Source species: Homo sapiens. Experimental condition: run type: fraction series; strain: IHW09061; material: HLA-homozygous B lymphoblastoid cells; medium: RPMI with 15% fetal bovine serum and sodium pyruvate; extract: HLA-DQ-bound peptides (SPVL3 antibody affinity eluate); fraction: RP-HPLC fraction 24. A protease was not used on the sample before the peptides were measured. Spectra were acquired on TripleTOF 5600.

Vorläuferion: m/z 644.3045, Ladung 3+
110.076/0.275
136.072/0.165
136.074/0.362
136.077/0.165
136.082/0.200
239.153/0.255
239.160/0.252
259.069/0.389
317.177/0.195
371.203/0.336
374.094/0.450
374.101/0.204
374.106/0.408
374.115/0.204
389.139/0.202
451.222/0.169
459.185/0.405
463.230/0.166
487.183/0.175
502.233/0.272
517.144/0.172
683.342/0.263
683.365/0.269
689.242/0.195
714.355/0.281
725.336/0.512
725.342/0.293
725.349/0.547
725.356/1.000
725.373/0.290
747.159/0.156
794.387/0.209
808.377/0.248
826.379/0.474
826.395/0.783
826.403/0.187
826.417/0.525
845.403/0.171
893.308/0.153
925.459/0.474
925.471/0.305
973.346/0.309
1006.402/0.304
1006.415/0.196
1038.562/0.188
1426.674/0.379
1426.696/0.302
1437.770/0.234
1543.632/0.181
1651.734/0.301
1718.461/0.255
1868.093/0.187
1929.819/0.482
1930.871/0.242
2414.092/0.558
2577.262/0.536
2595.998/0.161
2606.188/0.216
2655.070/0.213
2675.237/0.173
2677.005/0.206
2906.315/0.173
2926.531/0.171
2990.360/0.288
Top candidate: EM[Oxidation]DLSDWLVTPQESHK (strong)
Modified residues: oxidation on M2
Molecular formula: C83H127N21O30S
Calculated mass: 1929.8778 Da
Precursor mass error: +7.2 ppm
Observed mass: 1929.892 Da
Stretches of unproven order: E1-L4, S5-W7, P11-E13, S14-K16
Peak labels:
y6 725.36
y3 371.20
y8 925.47
y12 1426.70
prec 1930.87
b3-H2O 374.10
b8 1006.42
b6-H2O 689.24
y9 1038.56
y7 826.40
b4-H2O 487.18